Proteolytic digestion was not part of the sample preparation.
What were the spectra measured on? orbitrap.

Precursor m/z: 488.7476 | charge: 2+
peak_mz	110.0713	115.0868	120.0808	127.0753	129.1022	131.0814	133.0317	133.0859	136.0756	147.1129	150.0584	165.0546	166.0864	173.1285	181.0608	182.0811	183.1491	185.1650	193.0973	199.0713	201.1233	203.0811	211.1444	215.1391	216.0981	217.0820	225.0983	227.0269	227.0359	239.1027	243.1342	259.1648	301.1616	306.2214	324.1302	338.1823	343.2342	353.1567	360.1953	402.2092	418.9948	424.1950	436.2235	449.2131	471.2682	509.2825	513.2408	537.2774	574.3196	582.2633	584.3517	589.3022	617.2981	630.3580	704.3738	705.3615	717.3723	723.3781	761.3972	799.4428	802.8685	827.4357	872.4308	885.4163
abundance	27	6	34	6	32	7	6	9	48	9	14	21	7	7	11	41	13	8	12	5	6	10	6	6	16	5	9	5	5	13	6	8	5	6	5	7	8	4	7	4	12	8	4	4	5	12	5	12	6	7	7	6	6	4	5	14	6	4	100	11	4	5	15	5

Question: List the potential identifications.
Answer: SQGSRTPLM - very high, 99%

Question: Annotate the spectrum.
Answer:
150.06 y1
360.20 y3
704.37 y6
761.40 y7
216.10 b2
617.30 b6
827.44 b8
872.43 y8-NH3
436.22 y8-H2O++
199.07 b2-NH3
589.30 a6
799.44 a8
301.16 GSR internal
402.21 GSRT internal

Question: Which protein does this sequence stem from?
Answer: Beta/gamma crystallin domain-containing protein 1 (CRYBG1, Q9Y4K1), residues 1044 to 1052.

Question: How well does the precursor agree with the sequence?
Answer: The calculated m/z comes out at 488.7477, for an error of -0.1 ppm.

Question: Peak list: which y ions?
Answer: y1, y3, y6 and y7.

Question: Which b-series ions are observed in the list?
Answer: b2, b6 and b8.